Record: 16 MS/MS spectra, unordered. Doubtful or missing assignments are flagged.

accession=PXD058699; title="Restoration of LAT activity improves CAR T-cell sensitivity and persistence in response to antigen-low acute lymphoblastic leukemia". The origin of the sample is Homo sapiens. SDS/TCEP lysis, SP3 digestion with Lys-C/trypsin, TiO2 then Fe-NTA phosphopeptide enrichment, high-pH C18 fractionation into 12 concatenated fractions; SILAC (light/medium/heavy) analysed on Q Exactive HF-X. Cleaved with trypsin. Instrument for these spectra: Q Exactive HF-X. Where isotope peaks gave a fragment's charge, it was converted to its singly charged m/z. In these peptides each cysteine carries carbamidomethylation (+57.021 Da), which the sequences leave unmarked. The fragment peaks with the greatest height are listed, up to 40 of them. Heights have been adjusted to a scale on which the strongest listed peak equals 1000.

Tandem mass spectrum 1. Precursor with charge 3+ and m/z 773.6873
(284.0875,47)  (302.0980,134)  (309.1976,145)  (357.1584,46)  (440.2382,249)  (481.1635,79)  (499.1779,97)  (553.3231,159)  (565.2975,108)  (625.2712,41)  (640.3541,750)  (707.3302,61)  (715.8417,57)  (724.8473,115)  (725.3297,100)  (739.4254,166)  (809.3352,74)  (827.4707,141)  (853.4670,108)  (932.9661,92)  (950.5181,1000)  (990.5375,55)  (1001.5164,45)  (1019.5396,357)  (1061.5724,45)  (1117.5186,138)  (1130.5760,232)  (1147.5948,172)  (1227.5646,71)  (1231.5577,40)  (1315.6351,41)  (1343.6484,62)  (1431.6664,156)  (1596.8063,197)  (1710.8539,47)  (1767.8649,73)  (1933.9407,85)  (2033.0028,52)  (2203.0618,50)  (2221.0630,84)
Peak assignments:
ion	m/z
y7	827.4707
y8 +Y	990.5375
y9 +A	1061.5724
y14	1596.8063
y15 +N	1710.8539
y16 +G	1767.8649
y17++ +P	932.9661
y18-H3PO4	1933.9407
y19-H3PO4	2033.0028
b4-H3PO4	357.1584
b7-H3PO4	625.2712
b13-H3PO4	1231.5577
Ranking: {"MGVS[+79.9663]PGNPVDSHAYPHIQNSK[+4.0251]": "90%"}
Intensity explained: 16%; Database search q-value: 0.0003; Taxon: Homo sapiens; Observed mass: 2318.040 Da

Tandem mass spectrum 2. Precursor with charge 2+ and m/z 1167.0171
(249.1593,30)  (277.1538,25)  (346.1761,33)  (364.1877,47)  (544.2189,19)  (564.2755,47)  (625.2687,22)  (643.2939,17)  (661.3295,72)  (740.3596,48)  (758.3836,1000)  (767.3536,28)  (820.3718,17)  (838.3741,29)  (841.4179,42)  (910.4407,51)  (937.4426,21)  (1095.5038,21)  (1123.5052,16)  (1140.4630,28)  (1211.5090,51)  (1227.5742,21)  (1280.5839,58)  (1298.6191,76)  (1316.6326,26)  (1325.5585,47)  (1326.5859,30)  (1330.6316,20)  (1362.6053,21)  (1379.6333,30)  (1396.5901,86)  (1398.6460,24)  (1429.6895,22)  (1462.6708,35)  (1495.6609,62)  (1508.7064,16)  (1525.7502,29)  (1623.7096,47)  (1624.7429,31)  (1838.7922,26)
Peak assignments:
ion	m/z
y4	564.2755
y5 +P	661.3295
y6 +P	758.3836
y9 +NST[+79.9663]	1140.4630
y10 +A	1211.5090
y11 +N	1325.5585
y12 +A	1396.5901
y13 +V	1495.6609
y15 +GA	1623.7096
y17 +SQ	1838.7922
b2 +YL	277.1538
b3 +S	364.1877
b8	838.3741
b9 +V	937.4426
y6-H2O	740.3596
y7-H3PO4	841.4179
y11-H3PO4	1227.5742
y12-H3PO4	1298.6191
y15-H3PO4	1525.7502
b3-H2O	346.1761
b8-H2O	820.3718
a2	249.1593
Ranking: {"YLSMSQGAVANANST[+79.9663]PPPYER": "90%", "YLSMSQGAVANANS[+79.9663]TPPPYER": "5%"}
These differ only in where the modification sits.
Intensity explained: 79%; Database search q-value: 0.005; Taxon: Homo sapiens; Observed mass: 2332.020 Da; Cleavage: one end was not made by the enzyme

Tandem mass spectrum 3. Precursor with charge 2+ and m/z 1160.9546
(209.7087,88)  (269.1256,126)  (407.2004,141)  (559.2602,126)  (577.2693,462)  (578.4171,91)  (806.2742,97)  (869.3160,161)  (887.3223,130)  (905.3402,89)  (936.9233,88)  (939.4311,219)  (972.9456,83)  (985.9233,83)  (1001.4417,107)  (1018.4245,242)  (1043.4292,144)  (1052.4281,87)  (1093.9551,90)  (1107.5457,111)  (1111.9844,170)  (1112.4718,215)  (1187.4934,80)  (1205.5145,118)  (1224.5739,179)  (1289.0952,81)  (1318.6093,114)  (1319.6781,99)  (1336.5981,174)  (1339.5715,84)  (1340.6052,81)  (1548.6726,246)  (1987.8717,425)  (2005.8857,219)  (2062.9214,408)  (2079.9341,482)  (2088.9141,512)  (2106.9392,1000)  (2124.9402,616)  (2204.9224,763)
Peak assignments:
ion	m/z
b3 +ER[+6.0201]D	407.2004
b7	887.3223
b10 +K[+4.0251]GE	1205.5145
b11 +L	1318.6093
y7-H3PO4	806.2742
y8-H3PO4	905.3402
y9-H3PO4	1018.4245
y12-H3PO4	1336.5981
y14-H3PO4	1548.6726
b5-H3PO4	577.2693
b7-H2O	869.3160
b8-H2O	1001.4417
b10-H3PO4	1107.5457
b10-H2O	1187.4934
b12-H3PO4	1319.6781
b18-H3PO4++	1052.4281
prec-H3PO4++	1111.9844
Ranking: {"ER[+6.0201]DTS[+79.9663]PDK[+4.0251]GELVS[+79.9663]DEEEDT": "80%", "ER[+6.0201]DT[+79.9663]SPDK[+4.0251]GELVS[+79.9663]DEEEDT": "10%"}
These differ only in where the modification sits.
Taxon: Homo sapiens; Observed mass: 2319.895 Da

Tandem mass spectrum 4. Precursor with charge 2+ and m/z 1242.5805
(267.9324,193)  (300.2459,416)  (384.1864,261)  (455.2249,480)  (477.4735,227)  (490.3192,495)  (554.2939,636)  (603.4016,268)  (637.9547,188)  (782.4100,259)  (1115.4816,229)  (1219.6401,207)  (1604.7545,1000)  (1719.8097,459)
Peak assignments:
ion	m/z
y4	490.3192
y5 +L	603.4016
y13	1604.7545
y14 +D	1719.8097
b5-H3PO4	384.1864
b6-H3PO4	455.2249
b7-H3PO4	554.2939
b9-H3PO4	782.4100
Ranking: {"TAAAS[+79.9663]AVLDPEEEWEAMLPELK[+4.0251]": "60%", "T[+79.9663]AAASAVLDPEEEWEAMLPELK[+4.0251]": "30%"}
These differ only in where the modification sits.
Taxon: Homo sapiens; Observed mass: 2483.146 Da

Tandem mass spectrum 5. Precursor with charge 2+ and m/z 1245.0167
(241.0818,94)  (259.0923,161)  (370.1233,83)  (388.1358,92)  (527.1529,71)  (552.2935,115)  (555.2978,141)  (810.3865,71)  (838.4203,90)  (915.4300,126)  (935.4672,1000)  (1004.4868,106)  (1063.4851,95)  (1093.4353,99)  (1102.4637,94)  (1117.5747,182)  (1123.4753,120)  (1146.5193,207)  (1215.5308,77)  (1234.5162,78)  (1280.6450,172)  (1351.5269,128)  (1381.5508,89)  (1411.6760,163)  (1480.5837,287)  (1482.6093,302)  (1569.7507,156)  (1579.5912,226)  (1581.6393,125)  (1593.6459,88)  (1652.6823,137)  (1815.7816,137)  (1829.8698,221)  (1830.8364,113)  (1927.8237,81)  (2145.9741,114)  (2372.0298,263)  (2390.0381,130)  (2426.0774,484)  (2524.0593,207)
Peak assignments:
ion	m/z
y4	555.2978
y7 +PAD	838.4203
y8 +P	935.4672
y9 +S[+79.9663]	1102.4637
y10 +L	1215.5308
y16	1927.8237
y9-H3PO4	1004.4868
y10-H3PO4	1117.5747
y11-H3PO4	1280.6450
y12-H3PO4	1411.6760
y13-NH3	1593.6459
y14-H3PO4	1569.7507
y16-H3PO4	1829.8698
y16-H3PO4++	915.4300
Ranking: {"QADSCPYGTMYLS[+79.9663]PPADTSWR[+6.0201]": "90%"}
Intensity explained: 40%; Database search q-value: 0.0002; Taxon: Homo sapiens; Observed mass: 2488.019 Da

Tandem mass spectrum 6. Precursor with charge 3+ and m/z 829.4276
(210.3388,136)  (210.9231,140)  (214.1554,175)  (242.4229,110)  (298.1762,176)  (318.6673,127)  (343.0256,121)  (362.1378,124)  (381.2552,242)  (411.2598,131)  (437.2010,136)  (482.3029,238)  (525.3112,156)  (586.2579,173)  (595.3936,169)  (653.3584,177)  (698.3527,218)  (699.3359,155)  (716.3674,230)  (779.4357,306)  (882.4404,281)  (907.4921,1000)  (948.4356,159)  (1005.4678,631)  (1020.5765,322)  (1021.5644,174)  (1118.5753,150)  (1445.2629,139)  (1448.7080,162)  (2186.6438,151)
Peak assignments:
ion	m/z
y3 +SLR[+6.0201]	381.2552
y4 +T	482.3029
y5 +L	595.3936
y8 +ADS[+79.9663]	948.4356
y9 +G	1005.4678
y10 +L	1118.5753
b6	716.3674
y7-H3PO4	779.4357
y9-H3PO4	907.4921
y10-H3PO4	1020.5765
b5-NH3	586.2579
b6-H2O	698.3527
b6-NH3	699.3359
b8-H2O	882.4404
a2	214.1554
LPS internal	298.1762
TEM internal	362.1378
LPSI internal	411.2598
PSILNQ internal	653.3584
Ranking: {"QLTEMLPSILNQLGADS[+79.9663]LTSLR[+6.0201]": "90%"}
Intensity explained: 77%; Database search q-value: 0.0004; Taxon: Homo sapiens; Observed mass: 2485.261 Da

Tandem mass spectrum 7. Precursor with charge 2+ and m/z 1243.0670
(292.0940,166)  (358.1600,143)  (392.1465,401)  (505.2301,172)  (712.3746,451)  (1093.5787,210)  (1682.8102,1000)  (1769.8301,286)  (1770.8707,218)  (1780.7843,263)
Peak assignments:
ion	m/z
y6	712.3746
y15	1780.7843
b3 +FED	392.1465
b4 +L	505.2301
y10-H3PO4	1093.5787
y15-H3PO4	1682.8102
y16-H3PO4	1769.8301
EDL internal	358.1600
Ranking: {"FEDLLSPAEYEALQS[+79.9663]PSEAFR[+6.0201]": "90%"}
Intensity explained: 88%; Taxon: Homo sapiens; Observed mass: 2484.119 Da

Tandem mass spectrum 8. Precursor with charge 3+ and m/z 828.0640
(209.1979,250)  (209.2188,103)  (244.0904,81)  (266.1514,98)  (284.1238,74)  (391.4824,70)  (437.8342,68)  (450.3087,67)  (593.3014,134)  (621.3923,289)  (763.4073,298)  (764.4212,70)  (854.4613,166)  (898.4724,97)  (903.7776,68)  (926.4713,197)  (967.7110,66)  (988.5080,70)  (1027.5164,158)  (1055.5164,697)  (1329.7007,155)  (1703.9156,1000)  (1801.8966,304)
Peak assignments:
ion	m/z
y5	621.3923
b5	593.3014
b7 +LG	763.4073
b8 +Y	926.4713
b9 +E	1055.5164
y13-H3PO4	1329.7007
a8	898.4724
a9	1027.5164
PEG internal	284.1238
Ranking: {"R[+6.0201]SDLDLGYEPEGSAS[+79.9663]PTPPYLK[+4.0251]": "30%", "R[+6.0201]SDLDLGYEPEGSASPT[+79.9663]PPYLK[+4.0251]": "25%", "something else": "45%"}
These differ only in where the modification sits.
Observed mass: 2481.170 Da

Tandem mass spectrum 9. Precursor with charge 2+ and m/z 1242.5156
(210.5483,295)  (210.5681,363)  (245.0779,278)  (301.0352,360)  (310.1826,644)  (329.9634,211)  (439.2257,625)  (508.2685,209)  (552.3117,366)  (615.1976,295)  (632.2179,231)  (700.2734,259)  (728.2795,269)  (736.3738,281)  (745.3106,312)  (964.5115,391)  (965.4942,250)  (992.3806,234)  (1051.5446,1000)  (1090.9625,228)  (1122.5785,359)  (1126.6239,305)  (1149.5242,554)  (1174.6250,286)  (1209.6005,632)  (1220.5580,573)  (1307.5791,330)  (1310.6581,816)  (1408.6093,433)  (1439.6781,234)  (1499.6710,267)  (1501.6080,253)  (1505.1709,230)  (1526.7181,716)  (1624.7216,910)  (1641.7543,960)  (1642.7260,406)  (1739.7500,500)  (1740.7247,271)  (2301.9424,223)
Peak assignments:
ion	m/z
y2 +ER[+6.0201]	310.1826
y3 +E	439.2257
y4 +L	552.3117
y9	1149.5242
y10 +A	1220.5580
y11 +S	1307.5791
y12 +T	1408.6093
y14 +SE	1624.7216
y15 +D	1739.7500
b6	632.2179
b7 +L	745.3106
y8-H3PO4	964.5115
y9-H3PO4	1051.5446
y10-H3PO4	1122.5785
y11-H3PO4	1209.6005
y12-H3PO4	1310.6581
y13-H3PO4	1439.6781
y14-H3PO4	1526.7181
y15-H3PO4	1641.7543
b6-NH3	615.1976
b7-NH3	728.2795
DE internal	245.0779
Ranking: {"GSDEENLDSETSASTES[+79.9663]LLEER[+6.0201]": "90%", "GSDEENLDSETSAST[+79.9663]ESLLEER[+6.0201]": "10%"}
These differ only in where the modification sits.
Intensity explained: 70%; Taxon: Homo sapiens; Observed mass: 2483.017 Da

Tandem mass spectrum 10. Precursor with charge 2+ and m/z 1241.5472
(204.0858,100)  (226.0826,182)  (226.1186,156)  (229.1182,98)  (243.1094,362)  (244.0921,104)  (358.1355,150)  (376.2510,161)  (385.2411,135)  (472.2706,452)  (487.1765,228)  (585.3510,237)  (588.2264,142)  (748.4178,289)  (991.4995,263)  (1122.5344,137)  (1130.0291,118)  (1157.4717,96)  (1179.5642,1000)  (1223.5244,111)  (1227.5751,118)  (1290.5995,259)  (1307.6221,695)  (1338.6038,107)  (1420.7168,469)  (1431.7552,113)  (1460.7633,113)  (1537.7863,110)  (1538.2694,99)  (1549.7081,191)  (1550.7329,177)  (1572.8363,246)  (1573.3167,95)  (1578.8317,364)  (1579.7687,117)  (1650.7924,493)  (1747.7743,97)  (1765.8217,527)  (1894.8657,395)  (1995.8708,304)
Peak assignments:
ion	m/z
y3 +SFK[+4.0251]	385.2411
y4 +S	472.2706
y5 +L	585.3510
y6 +Y	748.4178
y8 +NE	991.4995
y9 +M	1122.5344
y10 +G	1179.5642
y11 +Q	1307.6221
y12 +L	1420.7168
y14 +TE	1650.7924
y15 +D	1765.8217
y16 +E	1894.8657
b2 +NQ	243.1094
b3 +D	358.1355
b4 +E	487.1765
b5 +T	588.2264
y11-NH3	1290.5995
b2-NH3	226.0826
b10-H2O	1157.4717
QD internal	244.0921
Ranking: {"NQDETEDTELQGMNEYLSSFK[+4.0251]": "99%"}
Intensity explained: 69%; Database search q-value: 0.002; Taxon: Homo sapiens; Observed mass: 2481.080 Da

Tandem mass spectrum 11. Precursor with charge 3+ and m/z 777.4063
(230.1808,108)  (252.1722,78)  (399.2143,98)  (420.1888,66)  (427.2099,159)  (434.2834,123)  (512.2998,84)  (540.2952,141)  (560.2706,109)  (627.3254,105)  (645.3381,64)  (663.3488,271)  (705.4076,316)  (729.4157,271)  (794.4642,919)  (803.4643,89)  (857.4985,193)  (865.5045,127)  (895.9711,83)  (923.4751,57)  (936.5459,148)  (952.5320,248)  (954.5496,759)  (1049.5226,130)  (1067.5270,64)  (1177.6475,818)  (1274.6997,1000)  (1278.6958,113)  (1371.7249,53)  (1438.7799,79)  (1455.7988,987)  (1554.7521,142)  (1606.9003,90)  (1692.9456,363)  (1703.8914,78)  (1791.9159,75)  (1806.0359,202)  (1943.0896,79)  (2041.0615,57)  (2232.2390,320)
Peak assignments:
ion	m/z
y4	434.2834
y9	857.4985
y10 +P	954.5496
y17	1703.8914
y18++ +S	895.9711
y20 +HI	2041.0615
b4	427.2099
b5 +I	540.2952
b6 +S	627.3254
b9 +PAQ	923.4751
y10-H2O	936.5459
y17-H3PO4++	803.4643
y18-H3PO4	1692.9456
y19-H3PO4	1806.0359
y20-H3PO4	1943.0896
b11-H3PO4	1049.5226
b13-H3PO4	1278.6958
a4	399.2143
a5	512.2998
Ranking: {"FAAHISPAQGS[+79.9663]PK[+4.0251]PPPAASPGVR[+6.0201]": "90%"}
Intensity explained: 33%; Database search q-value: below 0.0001; Taxon: Homo sapiens; Observed mass: 2329.197 Da

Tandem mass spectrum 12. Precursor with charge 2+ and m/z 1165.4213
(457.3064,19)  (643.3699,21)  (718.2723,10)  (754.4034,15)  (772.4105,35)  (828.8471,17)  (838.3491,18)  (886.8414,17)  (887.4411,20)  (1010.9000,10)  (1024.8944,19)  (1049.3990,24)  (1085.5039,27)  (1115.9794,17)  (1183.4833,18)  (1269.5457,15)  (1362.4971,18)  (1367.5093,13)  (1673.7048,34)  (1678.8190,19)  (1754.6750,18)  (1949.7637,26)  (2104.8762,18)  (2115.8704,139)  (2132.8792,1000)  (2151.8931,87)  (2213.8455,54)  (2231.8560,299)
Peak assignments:
ion	m/z
y4	457.3064
y6 +GE	643.3699
y7 +E	772.4105
y8 +D	887.4411
y10 +S[+79.9663]E	1183.4833
b6	718.2723
y7-H2O	754.4034
y10-H3PO4	1085.5039
y15-H3PO4++	886.8414
b9-H3PO4	1049.3990
Ranking: {"IACDEEFS[+79.9663]DS[+79.9663]EDEGEGGR[+6.0201]R[+6.0201]": "90%"}
Intensity explained: 10%; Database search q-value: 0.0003; Taxon: Homo sapiens; Observed mass: 2328.828 Da

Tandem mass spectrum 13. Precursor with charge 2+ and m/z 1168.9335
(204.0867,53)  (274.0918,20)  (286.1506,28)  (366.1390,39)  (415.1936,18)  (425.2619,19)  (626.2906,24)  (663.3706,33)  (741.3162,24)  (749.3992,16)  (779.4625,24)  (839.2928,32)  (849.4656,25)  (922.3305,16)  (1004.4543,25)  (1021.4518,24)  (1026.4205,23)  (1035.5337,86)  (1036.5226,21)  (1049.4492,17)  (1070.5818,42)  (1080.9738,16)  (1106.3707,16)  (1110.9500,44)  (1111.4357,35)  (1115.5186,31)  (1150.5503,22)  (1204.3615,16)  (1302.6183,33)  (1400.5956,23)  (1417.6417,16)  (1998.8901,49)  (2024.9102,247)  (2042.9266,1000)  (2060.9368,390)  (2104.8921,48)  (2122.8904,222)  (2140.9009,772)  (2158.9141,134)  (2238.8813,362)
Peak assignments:
ion	m/z
y3 +HIR	425.2619
y5 +TH	663.3706
y7 +SV	849.4656
y9 +GE	1035.5337
y10 +D	1150.5503
b2 +RE	286.1506
b3 +E	415.1936
b6 +QT[+79.9663]D	839.2928
y12-H3PO4	1400.5956
b5-H3PO4	626.2906
b6-H3PO4	741.3162
b7-H3PO4	922.3305
b9-H3PO4	1204.3615
Ranking: {"REEQT[+79.9663]DT[+79.9663]S[+79.9663]DGESVTHHIR": "85%", "something else": "15%"}
Intensity explained: 9%; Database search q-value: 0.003; Taxon: Homo sapiens; Observed mass: 2335.852 Da

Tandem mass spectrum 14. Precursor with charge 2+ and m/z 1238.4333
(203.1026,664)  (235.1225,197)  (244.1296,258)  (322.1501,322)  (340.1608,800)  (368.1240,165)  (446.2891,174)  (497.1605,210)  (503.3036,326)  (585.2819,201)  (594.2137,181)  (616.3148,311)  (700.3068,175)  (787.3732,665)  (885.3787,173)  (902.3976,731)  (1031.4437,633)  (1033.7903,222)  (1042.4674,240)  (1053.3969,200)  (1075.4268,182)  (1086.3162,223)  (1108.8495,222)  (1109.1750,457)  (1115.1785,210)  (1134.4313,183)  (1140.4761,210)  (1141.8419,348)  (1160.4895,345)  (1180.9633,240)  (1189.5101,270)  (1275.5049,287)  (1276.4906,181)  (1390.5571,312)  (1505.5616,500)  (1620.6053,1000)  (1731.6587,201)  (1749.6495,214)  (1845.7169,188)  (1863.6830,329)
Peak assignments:
ion	m/z
y2 +PS	203.1026
y3 +H	340.1608
y5 +YL	616.3148
y7 +GN	787.3732
y8 +D	902.3976
y9 +E	1031.4437
y10 +E	1160.4895
y11 +D	1275.5049
y12 +D	1390.5571
y13 +D	1505.5616
y14 +D	1620.6053
y15 +E	1749.6495
y16 +N	1863.6830
b3 +SGV	244.1296
b10	1086.3162
y3-H2O	322.1501
y8-NH3	885.3787
y15-H2O	1731.6587
Ranking: {"SGVS[+79.9663]SDNEDDDDEEDGNYLHPS": "65%", "SGVSS[+79.9663]DNEDDDDEEDGNYLHPS": "35%"}
These differ only in where the modification sits.
Taxon: Homo sapiens; Observed mass: 2474.852 Da

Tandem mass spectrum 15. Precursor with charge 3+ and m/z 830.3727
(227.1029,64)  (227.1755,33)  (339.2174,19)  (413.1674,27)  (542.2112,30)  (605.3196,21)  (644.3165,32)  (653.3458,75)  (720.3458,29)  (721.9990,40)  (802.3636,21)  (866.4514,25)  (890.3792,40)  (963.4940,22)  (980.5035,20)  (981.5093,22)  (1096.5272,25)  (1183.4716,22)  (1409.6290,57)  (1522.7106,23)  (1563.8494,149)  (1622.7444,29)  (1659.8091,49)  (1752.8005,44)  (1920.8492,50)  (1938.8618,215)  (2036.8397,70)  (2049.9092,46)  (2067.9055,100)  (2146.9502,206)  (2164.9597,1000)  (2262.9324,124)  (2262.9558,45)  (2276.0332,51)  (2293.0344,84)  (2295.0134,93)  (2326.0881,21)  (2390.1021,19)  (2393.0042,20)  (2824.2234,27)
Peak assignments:
ion	m/z
y3 +TSK[+4.0251]	339.2174
y5 +EH	605.3196
y6 +D	720.3458
y8 +EK[+4.0251]	981.5093
y9 +D	1096.5272
y17	2036.8397
y19 +PE	2262.9324
b2 +LL	227.1755
y8-H2O	963.4940
y12-H3PO4	1409.6290
y13-H3PO4	1522.7106
y15-H3PO4	1752.8005
y17-H3PO4	1938.8618
y18-H3PO4	2067.9055
y19-H3PO4	2164.9597
PE internal	227.1029
PEGE internal	413.1674
PEGEE internal	542.2112
Ranking: {"LLPEGEETLES[+79.9663]DDEK[+4.0251]DEHTSK[+4.0251]": "95%"}
Intensity explained: 62%; Taxon: Homo sapiens; Observed mass: 2488.096 Da

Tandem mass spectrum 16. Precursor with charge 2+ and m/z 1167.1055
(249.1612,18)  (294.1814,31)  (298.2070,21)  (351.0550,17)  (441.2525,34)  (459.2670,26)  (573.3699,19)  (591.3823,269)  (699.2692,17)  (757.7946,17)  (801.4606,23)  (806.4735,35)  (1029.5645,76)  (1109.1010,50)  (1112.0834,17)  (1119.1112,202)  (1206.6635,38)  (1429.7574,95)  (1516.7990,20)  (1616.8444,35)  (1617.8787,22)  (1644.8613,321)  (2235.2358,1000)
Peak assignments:
ion	m/z
y2 +FK[+4.0251]	298.2070
y5 +PPV	591.3823
y7 +SQ	806.4735
y11	1206.6635
b7-H3PO4	801.4606
b9-H3PO4	1029.5645
b13-H3PO4	1429.7574
b14-H3PO4	1516.7990
b15-H3PO4	1644.8613
PPV internal	294.1814
PPVF internal	441.2525
Ranking: {"VS[+79.9663]LER[+6.0201]LDLDLTADSQPPVFK[+4.0251]": "90%"}
Intensity explained: 40%; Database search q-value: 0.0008; Taxon: Homo sapiens; Observed mass: 2332.196 Da